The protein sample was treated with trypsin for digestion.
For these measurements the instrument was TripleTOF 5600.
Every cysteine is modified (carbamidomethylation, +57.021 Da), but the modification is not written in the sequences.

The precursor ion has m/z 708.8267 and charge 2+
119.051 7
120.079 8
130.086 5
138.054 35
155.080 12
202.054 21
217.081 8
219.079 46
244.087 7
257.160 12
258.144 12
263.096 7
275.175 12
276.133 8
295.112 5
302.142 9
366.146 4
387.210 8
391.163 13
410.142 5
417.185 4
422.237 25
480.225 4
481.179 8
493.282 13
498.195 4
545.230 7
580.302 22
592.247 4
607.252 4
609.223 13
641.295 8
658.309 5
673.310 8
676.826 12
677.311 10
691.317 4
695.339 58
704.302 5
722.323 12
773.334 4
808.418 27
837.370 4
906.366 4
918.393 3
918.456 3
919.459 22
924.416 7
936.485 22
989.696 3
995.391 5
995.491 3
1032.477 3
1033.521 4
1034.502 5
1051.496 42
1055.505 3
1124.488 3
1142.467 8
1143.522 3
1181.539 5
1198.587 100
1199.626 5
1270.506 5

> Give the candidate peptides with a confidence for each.
AM(ox)FDQIDSAFQK
Confidence: 0.99

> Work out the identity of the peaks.
120.079 Imm-F; 130.086 y1-NH3+; 155.080 b2-CH4SO+; 219.079 b2+; 257.160 y2-H2O+; 258.144 y2-NH3+; 275.175 y2+; 276.133 int FQ; 295.112 int M(ox)F; 366.146 b3+; 391.163 int FDQ; 422.237 y3+; 481.179 b4+; 493.282 y4+; 580.302 y5+; 609.223 b5+; 673.310 y11++; 676.826 parent-CH4SO++; 695.339 y6+; 704.302 b6-H2O+; 722.323 b6+; 808.418 y7+; 906.366 b8-H2O+; 918.456 y8-H2O+; 919.459 y8-NH3+; 936.485 y8+; 1051.496 y9+; 1124.488 b10-H2O+; 1142.467 b10+; 1181.539 y10-NH3+; 1198.587 y10+

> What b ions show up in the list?
b2, b3, b4, b5, b6 and b10.

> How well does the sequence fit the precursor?
Calc. m/z 708.8268, error -0.2 ppm.

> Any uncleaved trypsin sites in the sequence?
It has none.